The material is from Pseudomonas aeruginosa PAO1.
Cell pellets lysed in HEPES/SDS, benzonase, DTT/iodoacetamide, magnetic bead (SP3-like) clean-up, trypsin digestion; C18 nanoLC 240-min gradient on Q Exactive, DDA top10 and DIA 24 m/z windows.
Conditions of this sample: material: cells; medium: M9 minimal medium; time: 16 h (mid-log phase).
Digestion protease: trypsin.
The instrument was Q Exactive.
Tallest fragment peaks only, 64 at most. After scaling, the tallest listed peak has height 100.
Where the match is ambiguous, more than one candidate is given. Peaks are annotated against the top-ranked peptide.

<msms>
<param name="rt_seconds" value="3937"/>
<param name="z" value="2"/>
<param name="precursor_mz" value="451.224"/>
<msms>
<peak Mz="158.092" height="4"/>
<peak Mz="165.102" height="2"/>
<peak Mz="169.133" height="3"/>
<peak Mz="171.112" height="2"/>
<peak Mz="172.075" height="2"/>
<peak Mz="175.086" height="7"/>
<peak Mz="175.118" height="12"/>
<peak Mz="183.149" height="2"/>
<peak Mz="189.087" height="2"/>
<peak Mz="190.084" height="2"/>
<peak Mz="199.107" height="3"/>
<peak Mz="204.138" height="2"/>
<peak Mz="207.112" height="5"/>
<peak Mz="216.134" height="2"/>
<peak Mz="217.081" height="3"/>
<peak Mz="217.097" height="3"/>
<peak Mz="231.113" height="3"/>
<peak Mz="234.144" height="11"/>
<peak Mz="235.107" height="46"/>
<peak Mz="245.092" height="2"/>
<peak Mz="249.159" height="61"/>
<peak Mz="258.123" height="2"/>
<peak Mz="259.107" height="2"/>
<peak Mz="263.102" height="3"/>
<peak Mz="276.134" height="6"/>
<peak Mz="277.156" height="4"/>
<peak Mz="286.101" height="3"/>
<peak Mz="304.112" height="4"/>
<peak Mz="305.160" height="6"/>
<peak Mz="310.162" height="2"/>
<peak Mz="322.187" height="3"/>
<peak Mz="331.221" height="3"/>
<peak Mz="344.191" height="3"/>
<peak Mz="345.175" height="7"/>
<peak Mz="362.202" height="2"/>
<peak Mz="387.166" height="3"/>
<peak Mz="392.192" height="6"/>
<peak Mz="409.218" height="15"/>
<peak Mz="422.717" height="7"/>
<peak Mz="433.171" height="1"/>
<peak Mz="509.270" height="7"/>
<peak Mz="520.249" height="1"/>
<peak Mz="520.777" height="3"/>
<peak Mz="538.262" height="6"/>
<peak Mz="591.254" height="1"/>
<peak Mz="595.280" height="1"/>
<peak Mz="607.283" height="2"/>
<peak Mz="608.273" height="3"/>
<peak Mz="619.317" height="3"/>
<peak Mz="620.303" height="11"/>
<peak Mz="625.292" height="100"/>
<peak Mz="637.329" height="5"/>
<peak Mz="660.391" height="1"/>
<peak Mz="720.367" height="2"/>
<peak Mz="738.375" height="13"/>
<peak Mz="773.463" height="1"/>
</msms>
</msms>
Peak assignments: 158.092: y1-NH3 | 175.118: y1 | 189.087: SE-CO internal | 207.112: SF-CO internal | 217.081: SE internal | 217.097: SF-H2O internal | 235.107: SF internal | 249.159: a2 | 277.156: b2 | 286.101: SES-H2O internal | 304.112: SES internal | 305.160: y2-NH3 | 322.187: y2 | 392.192: y3-NH3 | 409.218: y3 | 520.249: y4-H2O | 538.262: y4 | 607.283: y5-H2O | 625.292: y5 | 720.367: y6-H2O | 738.375: y6
Hits:
1. YISESFR, probability 0.99
Modifications: none | Formula: C41H60N10O13 | Theoretical neutral mass: 900.4341 Da | Matched intensity: 71% | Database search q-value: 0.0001 | Species: Pseudomonas aeruginosa | Measured neutral mass: 900.433 Da